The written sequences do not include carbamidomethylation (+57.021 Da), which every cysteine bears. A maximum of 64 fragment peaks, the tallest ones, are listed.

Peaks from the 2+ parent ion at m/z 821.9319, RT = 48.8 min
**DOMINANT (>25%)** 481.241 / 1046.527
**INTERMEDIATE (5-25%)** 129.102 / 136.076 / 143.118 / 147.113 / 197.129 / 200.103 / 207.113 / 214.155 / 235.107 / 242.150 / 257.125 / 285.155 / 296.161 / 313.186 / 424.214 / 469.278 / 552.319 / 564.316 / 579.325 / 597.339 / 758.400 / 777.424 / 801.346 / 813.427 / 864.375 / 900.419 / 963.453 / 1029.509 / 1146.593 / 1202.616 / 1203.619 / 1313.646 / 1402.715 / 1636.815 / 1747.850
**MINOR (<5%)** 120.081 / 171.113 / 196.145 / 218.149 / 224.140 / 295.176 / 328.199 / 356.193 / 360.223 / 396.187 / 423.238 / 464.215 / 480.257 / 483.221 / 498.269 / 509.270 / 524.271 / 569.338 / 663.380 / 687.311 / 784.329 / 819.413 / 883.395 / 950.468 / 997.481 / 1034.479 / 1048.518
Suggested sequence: QLAQGVPGDNVGFNVK, probability 0.99
Mods: none; Molecular formula: C72H115N21O23; Backbone bonds with an ion: 10 of 15; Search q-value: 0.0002; Source protein: Elongation factor 1-alpha (TEF, Q09069); Location: 297-312; Order taken from the database: Q1-L2, P7-D9, G12-F13, N14-V15
Annotation: 1046.527 -> y10 | 481.241 -> b5-NH3 | 313.186 -> b3 | 564.316 -> y5 | 214.155 -> a2 | 242.150 -> b2 | 1203.619 -> y12 13C | 579.325 -> b6-H2O | 1202.616 -> y12 | 1029.509 -> y10-NH3 | 777.424 -> y7 | 200.103 -> internal AQ | 424.214 -> b4-NH3 | 197.129 -> internal VP | 285.155 -> internal QGV | 296.161 -> b3-NH3 | 963.453 -> b10-NH3 | 129.102 -> y1-H2O | 257.125 -> internal AQG | 1313.646 -> y13-NH3 | 597.339 -> b6 | 147.113 -> y1 | 423.238 -> b4-H2O | 120.081 -> imm(F) | 224.140 -> b2-H2O | 498.269 -> b5 | 569.338 -> a6 | 483.221 -> internal PGDNV | 663.380 -> y6 | 295.176 -> b3-H2O | 356.193 -> internal AQGV | 360.223 -> y3 | 480.257 -> b5-H2O

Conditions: The sample under study is from Sordaria macrospora. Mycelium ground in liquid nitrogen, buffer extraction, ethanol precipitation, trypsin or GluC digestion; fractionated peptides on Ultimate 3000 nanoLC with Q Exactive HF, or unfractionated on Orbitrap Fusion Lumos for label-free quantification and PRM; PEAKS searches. Experimental condition: strain: R19027 (wild type); genotype: wild type; genome: PRJNA391581; material: mycelium; time: 7 days; medium: BMM liquid medium; method: trypsin digestion, pH 8. Proteins were cut into peptides with trypsin.